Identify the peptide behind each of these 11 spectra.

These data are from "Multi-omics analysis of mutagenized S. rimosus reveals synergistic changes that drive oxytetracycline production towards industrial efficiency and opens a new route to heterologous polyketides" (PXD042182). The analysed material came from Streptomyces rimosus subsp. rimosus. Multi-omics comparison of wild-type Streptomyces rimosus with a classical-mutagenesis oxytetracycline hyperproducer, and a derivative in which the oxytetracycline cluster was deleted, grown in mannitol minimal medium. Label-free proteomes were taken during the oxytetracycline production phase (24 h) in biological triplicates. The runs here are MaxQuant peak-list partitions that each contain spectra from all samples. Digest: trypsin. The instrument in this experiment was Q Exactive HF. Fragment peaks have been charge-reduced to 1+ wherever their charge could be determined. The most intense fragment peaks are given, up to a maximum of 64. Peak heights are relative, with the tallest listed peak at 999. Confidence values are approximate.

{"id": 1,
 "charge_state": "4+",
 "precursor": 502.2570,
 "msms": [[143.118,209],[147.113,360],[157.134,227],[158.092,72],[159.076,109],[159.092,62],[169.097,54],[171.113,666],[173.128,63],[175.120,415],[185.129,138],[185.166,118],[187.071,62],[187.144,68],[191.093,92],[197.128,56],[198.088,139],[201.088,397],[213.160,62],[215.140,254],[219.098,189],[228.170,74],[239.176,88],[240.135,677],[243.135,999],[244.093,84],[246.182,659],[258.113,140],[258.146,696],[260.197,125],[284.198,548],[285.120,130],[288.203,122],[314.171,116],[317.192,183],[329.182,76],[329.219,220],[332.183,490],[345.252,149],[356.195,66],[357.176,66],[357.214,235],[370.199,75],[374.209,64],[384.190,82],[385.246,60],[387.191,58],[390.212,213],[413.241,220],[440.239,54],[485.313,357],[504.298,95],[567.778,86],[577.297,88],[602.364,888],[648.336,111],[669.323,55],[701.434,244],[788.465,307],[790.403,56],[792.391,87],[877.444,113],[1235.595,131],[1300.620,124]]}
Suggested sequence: ALATVDVTTGEATQAHHQR (probable, 90%)
Peak labels: y1 (175.120), y3 (440.239), y4 (577.297), y5 (648.336), y7 (877.444), y10++ (567.778), y11 (1235.595), b2 (185.129), b4 (357.214), y1-NH3 (158.092), a2 (157.134), a3 (228.170), a4 (329.219)

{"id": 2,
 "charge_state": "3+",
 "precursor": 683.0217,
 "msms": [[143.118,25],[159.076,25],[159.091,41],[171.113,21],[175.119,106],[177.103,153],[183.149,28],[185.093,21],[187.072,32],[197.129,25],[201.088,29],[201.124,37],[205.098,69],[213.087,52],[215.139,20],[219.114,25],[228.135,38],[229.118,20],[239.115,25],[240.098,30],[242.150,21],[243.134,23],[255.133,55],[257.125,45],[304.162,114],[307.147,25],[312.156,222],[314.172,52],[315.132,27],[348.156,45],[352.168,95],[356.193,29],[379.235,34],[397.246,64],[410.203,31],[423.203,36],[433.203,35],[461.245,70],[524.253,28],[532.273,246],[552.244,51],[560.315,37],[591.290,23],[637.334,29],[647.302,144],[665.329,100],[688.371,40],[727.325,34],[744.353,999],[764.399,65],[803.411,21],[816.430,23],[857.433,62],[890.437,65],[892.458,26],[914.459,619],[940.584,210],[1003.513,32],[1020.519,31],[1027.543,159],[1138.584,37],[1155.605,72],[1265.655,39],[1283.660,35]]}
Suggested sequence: GFFAELVQQIGLPDVEER (secure, 99%)
Peak labels: y1 (175.119), y2 (304.162), y3 (433.203), y4 (532.273), y5 (647.302), y6 (744.353), y7 (857.433), y8 (914.459), y9 (1027.543), y10 (1155.605), y11 (1283.660), b2 (205.098), b3 (352.168), b4 (423.203), b5 (552.244), b6 (665.329), b7 (764.399), b8 (892.458), b9 (1020.519), y6-NH3 (727.325), y10-NH3 (1138.584), y11-H2O (1265.655), a2 (177.103), a5 (524.253), a6 (637.334), IG-CO internal (143.118), IG internal (171.113), PD-CO internal (185.093), AE internal (201.088), VE-CO internal (201.124), PD internal (213.087), EL-CO internal (215.139), FA internal (219.114), VQ internal (228.135), VE internal (229.118), QI internal (242.150), EL internal (243.134), QQ internal (257.125), PDV internal (312.156), AEL internal (314.172), FAE internal (348.156), VQQ internal (356.193)

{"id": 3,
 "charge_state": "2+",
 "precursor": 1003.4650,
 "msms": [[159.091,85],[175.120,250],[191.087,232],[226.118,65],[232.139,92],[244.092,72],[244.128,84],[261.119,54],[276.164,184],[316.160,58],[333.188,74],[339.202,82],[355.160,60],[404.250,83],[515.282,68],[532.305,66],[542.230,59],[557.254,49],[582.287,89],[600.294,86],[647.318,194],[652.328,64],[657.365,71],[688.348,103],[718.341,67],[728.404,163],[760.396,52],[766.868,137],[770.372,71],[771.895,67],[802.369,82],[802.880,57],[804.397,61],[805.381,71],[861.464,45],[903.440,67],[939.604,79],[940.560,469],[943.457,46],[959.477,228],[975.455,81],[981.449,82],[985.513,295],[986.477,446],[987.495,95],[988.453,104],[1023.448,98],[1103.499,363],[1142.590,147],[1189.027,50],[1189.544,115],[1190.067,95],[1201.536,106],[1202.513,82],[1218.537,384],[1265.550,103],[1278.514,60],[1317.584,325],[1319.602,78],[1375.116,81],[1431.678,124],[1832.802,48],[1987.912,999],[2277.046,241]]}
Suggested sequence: GTWESSSEREEAGPAVASR (probable, 90%)
Peak labels: y1 (175.120), y3 (333.188), y7 (657.365), y8 (728.404), y11 (1142.590), y15++ (766.868), b11 (1278.514), y3-NH3 (316.160), imm. W (159.091)

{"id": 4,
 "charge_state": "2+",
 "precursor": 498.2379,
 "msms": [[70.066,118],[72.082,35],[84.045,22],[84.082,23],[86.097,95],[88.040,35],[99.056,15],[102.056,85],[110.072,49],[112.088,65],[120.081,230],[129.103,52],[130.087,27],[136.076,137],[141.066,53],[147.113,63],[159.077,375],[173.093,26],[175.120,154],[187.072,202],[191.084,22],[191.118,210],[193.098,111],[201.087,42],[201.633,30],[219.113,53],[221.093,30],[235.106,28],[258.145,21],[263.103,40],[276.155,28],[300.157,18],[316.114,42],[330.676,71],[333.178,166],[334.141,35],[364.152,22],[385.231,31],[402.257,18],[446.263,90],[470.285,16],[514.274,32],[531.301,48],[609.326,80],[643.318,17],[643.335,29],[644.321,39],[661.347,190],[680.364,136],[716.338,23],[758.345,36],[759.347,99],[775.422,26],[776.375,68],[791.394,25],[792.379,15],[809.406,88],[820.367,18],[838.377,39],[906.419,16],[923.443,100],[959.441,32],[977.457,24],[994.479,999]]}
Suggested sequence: DAEAYLGEK (secure, 99%)
Peak labels: y1 (147.113), y2 (276.155), y3 (333.178), y4 (446.263), y5 (609.326), y6 (680.364), y7 (809.406), b2 (187.072), b3 (316.114), y1-H2O (129.103), y1-NH3 (130.087), y2-H2O (258.145), y7-H2O (791.394), y7-NH3 (792.379), a1 (88.040), a2 (159.077), LGE internal (300.157), EAY internal (364.152), imm. E-H2O (84.045), imm. K-NH3 (84.082), imm. L/I (86.097), imm. E (102.056), imm. Y (136.076)

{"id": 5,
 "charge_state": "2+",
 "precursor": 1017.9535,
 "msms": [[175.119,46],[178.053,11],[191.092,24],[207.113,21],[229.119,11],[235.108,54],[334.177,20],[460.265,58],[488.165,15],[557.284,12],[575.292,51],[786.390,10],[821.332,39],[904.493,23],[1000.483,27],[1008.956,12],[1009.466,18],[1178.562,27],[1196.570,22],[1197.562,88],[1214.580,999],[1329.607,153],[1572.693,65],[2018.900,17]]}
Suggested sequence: AYVEGADDPNAELDDRER (probable, 90%)
Peak labels: y1 (175.119), y3 (460.265), y4 (575.292), y10 (1214.580), y11 (1329.607), y14 (1572.693), b2 (235.108), b3 (334.177), b8 (821.332), y4-H2O (557.284), y10-H2O (1196.570), y10-NH3 (1197.562), a2 (207.113), prec-H2O++ (1008.956), VE internal (229.119), prec-H2O++ isotope (1009.466)

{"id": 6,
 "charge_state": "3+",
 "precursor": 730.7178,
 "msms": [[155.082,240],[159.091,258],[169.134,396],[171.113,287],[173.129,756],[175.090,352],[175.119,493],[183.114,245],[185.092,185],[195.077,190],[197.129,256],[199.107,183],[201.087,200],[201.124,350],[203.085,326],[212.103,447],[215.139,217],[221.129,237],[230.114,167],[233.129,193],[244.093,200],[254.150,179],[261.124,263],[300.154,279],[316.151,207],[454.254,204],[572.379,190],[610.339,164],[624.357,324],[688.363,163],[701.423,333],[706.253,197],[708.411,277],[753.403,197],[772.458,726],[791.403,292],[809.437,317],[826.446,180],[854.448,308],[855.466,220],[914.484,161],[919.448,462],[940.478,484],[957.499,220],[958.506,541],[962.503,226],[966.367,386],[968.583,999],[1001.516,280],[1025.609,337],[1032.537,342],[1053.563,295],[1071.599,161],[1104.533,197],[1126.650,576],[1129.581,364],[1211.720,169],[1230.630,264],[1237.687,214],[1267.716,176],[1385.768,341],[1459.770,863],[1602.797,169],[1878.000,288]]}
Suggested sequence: NPTPETDVVALLMAQHGQIR (probable, 90%)
Peak labels: y1 (175.119), y5 (610.339), y7 (809.437), y8 (940.478), y9 (1053.563), y11 (1237.687), y15++ (826.446), y17 (1878.000), b2 (212.103), b2-NH3 (195.077)

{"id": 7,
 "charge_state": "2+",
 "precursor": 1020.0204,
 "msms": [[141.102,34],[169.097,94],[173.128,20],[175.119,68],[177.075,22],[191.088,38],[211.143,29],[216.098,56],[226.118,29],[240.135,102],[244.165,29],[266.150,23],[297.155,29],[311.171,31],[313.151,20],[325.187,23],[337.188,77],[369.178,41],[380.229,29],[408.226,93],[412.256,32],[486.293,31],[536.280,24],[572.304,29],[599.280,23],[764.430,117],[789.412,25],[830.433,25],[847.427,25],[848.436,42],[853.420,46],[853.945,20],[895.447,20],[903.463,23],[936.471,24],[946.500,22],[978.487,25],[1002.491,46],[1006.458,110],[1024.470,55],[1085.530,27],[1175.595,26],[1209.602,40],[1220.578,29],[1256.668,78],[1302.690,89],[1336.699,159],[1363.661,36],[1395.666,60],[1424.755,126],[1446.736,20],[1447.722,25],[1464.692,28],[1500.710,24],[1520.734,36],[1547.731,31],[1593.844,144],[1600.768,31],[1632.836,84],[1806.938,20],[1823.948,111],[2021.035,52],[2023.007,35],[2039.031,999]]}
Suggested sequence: SQPLLHTAQHVLDHQSLD (probable, 90%)
Peak labels: y5 (599.280), y12 (1363.661), y13 (1500.710), y16 (1823.948), b2 (216.098), b3 (313.151), b14++ (789.412), y16-NH3 (1806.938), y16-H2O++ (903.463), b4-H2O (408.226), prec (2039.031)

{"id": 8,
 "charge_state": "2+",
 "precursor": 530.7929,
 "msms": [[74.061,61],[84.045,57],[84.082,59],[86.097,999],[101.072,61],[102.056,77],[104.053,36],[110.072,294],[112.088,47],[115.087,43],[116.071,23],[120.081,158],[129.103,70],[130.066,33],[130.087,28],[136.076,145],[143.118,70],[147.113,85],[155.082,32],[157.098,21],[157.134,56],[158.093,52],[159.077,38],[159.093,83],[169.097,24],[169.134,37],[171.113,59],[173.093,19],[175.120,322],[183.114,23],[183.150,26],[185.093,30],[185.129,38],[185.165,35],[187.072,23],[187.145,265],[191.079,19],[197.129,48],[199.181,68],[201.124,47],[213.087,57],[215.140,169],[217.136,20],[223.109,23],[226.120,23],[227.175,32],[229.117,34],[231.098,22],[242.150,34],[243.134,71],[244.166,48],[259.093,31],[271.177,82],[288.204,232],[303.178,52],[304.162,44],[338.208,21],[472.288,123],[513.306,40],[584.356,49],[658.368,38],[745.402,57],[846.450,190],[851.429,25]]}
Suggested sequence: TLTSWPSLR (secure, 99%)
Peak labels: y1 (175.120), y2 (288.204), y4 (472.288), y5 (658.368), y6 (745.402), y7 (846.450), b2 (215.140), y1-NH3 (158.093), y2-NH3 (271.177), b2-H2O (197.129), a1 (74.061), a2 (187.145), PS-CO internal (157.098), SL-H2O internal (183.114), PS internal (185.093), SL internal (201.124), imm. L/I (86.097), imm. R-NH3 (112.088), imm. W (159.093)

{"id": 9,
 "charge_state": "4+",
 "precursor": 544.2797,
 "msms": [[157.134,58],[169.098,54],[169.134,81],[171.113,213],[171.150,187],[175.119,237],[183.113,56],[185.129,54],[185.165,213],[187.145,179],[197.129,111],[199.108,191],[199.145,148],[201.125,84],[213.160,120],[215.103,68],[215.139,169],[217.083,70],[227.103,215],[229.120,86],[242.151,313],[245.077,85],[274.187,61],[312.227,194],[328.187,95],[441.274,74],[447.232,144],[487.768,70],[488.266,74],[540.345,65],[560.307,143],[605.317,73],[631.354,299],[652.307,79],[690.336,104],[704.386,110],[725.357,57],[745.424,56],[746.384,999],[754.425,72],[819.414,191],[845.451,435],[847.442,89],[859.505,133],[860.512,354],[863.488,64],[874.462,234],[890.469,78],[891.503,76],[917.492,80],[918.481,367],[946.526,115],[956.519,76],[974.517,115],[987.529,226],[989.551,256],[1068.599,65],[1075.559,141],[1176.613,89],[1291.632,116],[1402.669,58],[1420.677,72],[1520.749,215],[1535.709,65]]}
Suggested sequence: VVIVEVDEDTSAYDKNHIK (probable, 90%)
Peak labels: y7 (917.492), y9 (1075.559), y10 (1176.613), y11 (1291.632), b2 (199.145), b3 (312.227), b5 (540.345), b7 (754.425), b13 (1420.677), b14 (1535.709), b13-H2O (1402.669), a2 (171.150)

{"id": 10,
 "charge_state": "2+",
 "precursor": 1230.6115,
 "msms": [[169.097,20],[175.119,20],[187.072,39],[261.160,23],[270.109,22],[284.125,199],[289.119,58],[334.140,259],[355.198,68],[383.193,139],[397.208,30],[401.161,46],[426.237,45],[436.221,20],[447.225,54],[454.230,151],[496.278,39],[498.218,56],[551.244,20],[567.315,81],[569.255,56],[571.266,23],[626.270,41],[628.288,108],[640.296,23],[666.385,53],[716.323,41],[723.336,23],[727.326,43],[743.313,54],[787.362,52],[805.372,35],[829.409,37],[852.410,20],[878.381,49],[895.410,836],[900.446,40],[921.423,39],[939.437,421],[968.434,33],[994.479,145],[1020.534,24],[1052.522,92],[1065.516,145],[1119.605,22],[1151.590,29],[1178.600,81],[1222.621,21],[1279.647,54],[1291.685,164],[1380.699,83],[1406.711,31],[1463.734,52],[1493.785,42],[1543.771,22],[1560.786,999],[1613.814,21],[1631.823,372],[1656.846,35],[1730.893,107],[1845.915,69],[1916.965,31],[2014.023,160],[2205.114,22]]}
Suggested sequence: DAFLPADVAPGDLLAVPATGAYC(+57.02)R (secure, 99%)
Peak labels: y1 (175.119), y3 (498.218), y4 (569.255), y5 (626.270), y6 (727.326), y8 (895.410), y9 (994.479), y10 (1065.516), y11 (1178.600), y12 (1291.685), y13 (1406.711), y14 (1463.734), y15 (1560.786), y16 (1631.823), y17 (1730.893), y18 (1845.915), y19 (1916.965), y20 (2014.023), b2 (187.072), b3 (334.140), b4 (447.225), b8 (829.409), b9 (900.446), y4-H2O (551.244), y8-NH3 (878.381), y15-NH3 (1543.771), y16-H2O (1613.814), PA internal (169.097), FL internal (261.160), PGD internal (270.109), PAD internal (284.125), PADV internal (383.193), LPAD internal (397.208), PADVA internal (454.230), PGDLL internal (496.278), PGDLLA internal (567.315)

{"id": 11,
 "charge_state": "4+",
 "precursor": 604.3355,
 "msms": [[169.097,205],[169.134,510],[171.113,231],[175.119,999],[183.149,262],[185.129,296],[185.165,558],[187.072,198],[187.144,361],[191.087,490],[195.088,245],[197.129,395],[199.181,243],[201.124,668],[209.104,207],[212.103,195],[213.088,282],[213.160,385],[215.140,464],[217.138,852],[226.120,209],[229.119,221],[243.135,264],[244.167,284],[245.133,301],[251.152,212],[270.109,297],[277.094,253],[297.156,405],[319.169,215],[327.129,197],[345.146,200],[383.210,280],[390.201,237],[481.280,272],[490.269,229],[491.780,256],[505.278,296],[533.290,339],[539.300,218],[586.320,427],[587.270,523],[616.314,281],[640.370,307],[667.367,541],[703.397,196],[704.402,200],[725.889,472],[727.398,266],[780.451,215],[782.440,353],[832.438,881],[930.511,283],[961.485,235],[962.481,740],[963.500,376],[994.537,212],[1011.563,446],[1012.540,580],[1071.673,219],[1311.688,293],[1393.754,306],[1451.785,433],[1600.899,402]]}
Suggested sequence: IAWPAQLALGPDGLGNSLDHIKK (probable, 90%)
Peak labels: y5 (640.370), y9 (1011.563), y13 (1393.754), y14++ (725.889), y15++ (782.440), b2 (185.129), b5 (539.300), b6 (667.367), b7 (780.451), y9-NH3 (994.537)